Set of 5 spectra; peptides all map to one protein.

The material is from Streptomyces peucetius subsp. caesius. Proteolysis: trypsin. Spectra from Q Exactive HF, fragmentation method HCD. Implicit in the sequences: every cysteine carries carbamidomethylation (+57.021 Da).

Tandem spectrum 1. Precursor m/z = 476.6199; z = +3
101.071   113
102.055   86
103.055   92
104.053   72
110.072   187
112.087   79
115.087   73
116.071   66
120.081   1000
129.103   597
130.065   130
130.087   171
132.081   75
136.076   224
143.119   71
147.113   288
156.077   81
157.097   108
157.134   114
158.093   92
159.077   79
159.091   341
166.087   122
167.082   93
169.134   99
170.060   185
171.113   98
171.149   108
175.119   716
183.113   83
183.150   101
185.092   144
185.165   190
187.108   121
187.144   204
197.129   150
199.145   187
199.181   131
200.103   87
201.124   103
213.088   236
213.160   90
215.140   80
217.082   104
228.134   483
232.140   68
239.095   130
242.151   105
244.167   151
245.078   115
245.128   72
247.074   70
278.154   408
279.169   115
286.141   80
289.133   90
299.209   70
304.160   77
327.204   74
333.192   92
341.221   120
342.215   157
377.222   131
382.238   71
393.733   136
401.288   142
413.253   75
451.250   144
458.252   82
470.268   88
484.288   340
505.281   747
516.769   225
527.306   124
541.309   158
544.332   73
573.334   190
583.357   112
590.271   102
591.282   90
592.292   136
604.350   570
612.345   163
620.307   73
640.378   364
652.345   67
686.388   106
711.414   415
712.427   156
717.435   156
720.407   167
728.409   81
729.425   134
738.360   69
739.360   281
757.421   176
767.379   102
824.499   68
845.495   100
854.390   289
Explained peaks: 104.05 M immonium, 129.10 y1-H2O, 130.09 y1-NH3, 147.11 y1, 228.13 internal AVG, 242.15 internal VAA, 278.15 y2, 299.21 internal KVA, 327.20 internal VGAV, 341.22 internal VAAV, 342.22 b4, 377.22 y3, 413.25 b5, 484.29 b6, 505.28 y5, 583.36 b7, 604.35 y6, 640.38 b8, 711.41 b9, 717.44 y7, 824.50 b10, 845.50 y9
First choice: GGKVAAVGALVGAVMK (prob. 0.99)

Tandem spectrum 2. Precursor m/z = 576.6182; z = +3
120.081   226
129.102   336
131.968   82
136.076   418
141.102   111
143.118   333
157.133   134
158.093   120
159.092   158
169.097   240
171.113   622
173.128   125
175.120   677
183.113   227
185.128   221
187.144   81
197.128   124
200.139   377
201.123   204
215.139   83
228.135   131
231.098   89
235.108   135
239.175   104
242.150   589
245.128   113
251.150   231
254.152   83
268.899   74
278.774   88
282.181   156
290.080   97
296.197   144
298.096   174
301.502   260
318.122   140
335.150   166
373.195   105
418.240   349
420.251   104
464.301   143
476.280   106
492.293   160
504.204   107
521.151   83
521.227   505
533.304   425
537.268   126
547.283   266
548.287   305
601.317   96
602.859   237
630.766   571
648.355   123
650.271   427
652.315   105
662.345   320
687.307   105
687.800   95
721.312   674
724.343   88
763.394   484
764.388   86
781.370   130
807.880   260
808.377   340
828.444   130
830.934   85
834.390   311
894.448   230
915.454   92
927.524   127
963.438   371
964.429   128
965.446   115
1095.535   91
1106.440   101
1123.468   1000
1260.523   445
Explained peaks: 143.12 a2, 157.13 internal LA-CO, 158.09 y1-NH3, 159.09 W immonium, 171.11 b2, 175.12 y1, 185.13 internal LA, 242.15 internal GLA, 251.15 internal LH, 290.08 internal CE, 298.10 internal HC, 318.12 y2-NH3, 335.15 y2, 504.20 y3-NH3, 521.23 y3, 630.77 y9(2+), 650.27 y4, 687.31 y10(2+), 721.31 y5, 807.88 y13(2+), 808.38 y13(2+) isotope, 834.39 y6, 894.45 b8, 963.44 y7, 1106.44 y8-NH3, 1123.47 y8, 1260.52 y9
First choice: IGLALHCEIAEWCR (prob. 0.98)

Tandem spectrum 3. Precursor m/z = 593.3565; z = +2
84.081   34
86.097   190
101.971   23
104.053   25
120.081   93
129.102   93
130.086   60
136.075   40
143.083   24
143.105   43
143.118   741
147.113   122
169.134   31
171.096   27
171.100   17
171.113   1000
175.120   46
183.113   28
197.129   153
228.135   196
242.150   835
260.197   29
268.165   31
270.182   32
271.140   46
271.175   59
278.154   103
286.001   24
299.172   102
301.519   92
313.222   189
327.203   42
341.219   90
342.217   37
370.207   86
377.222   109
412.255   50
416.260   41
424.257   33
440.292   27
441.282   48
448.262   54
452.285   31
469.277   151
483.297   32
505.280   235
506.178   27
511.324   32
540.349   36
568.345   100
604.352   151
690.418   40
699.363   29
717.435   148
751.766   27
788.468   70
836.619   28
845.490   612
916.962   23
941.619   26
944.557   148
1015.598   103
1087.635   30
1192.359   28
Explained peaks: 84.08 K-NH3 immonium, 86.10 L/I immonium, 104.05 M immonium, 129.10 y1-H2O, 130.09 y1-NH3, 143.08 internal AA, 143.12 a2, 147.11 y1, 171.11 b2, 228.14 internal AVG, 242.15 b3, 270.18 internal LVG, 278.15 y2, 299.17 internal AAVG, 313.22 a4, 327.20 internal VGAV, 341.22 b4, 377.22 y3, 441.28 a6, 448.26 y4, 469.28 b6, 505.28 y5, 604.35 y6, 717.44 y7, 788.47 y8, 845.49 y9, 944.56 y10, 1015.60 y11
First choice: VAAVGALVGAVMK (prob. 0.99)

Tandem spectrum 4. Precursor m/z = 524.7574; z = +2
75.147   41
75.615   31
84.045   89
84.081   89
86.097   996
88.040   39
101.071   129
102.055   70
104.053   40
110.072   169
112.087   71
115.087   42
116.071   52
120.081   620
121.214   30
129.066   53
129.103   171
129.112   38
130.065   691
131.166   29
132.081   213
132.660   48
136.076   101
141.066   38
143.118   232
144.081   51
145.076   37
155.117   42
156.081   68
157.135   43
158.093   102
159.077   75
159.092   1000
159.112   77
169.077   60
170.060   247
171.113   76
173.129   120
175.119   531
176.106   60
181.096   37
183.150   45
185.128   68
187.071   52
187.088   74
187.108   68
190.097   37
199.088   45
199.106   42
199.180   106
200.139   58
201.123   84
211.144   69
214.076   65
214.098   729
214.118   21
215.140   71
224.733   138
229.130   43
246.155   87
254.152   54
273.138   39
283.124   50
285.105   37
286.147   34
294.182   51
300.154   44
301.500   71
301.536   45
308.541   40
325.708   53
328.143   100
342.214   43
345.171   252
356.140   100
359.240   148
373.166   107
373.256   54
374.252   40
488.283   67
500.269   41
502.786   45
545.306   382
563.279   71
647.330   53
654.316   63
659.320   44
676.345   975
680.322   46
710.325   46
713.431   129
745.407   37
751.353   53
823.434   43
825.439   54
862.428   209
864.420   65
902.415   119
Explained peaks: 84.05 E-H2O immonium, 86.10 L/I immonium, 102.06 E immonium, 104.05 M immonium, 112.09 R-NH3 immonium, 129.11 R immonium, 157.14 internal LA-CO, 158.09 y1-NH3, 159.08 internal GE-CO, 159.09 W immonium, 175.12 y1, 185.13 internal LA, 187.07 internal GE, 229.13 y2-NH3, 246.16 y2, 300.15 internal GEL, 342.21 y3-NH3, 345.17 a2, 359.24 y3, 373.17 b2, 488.28 y4, 545.31 y5, 659.32 y6-NH3, 676.35 y6, 862.43 y7
First choice: WWMGELAR (prob. 0.99)

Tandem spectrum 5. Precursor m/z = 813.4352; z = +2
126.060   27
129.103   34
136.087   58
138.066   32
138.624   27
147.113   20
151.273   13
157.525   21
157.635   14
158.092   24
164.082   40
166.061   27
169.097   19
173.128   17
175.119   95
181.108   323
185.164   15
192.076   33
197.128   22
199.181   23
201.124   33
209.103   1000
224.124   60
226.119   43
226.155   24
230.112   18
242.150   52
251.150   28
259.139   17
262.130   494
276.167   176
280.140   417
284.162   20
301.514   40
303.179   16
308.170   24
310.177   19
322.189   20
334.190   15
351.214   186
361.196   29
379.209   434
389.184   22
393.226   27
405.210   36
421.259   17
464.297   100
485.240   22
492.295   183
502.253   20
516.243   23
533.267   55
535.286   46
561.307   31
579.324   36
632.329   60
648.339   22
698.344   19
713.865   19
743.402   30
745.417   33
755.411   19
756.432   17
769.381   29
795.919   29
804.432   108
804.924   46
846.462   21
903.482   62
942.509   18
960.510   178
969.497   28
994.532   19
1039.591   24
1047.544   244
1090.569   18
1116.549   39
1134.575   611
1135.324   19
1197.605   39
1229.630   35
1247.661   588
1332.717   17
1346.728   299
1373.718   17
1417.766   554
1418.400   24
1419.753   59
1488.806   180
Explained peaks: 158.09 y1-NH3, 173.13 internal LS-CO, 175.12 y1, 181.11 a2, 201.12 internal LS, 209.10 b2, 242.15 internal AAV, 259.14 y2-NH3, 262.13 b3-H2O, 276.17 y2, 280.14 b3, 351.21 a4, 361.20 b4-H2O, 379.21 b4, 405.21 y3, 464.30 a5, 492.30 b5, 516.24 y4-NH3, 533.27 y4, 579.32 b6, 745.42 y6, 804.43 precursor-H2O(2+), 804.92 precursor-NH3(2+), 846.46 y7, 903.48 y8, 942.51 y9-H2O, 960.51 y9, 994.53 b11, 1047.54 y10, 1134.58 y11, 1247.66 y12, 1346.73 y13, 1417.77 y14, 1488.81 y15
First choice: HAAVLSSGGTIVQETR (prob. 0.99)

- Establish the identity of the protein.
  Aspartyl/glutamyl-tRNA(Asn/Gln) amidotransferase subunit B (gatB, A0ABY6ICH0).

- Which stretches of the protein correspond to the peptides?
  IGLALHCEIAEWCR (75-88), HAAVLSSGGTIVQETR (258-273), WWMGELAR (369-376), GGKVAAVGALVGAVMK (464-479), VAAVGALVGAVMK (467-479).

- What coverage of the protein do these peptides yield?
  54 of its 503 residues (11%).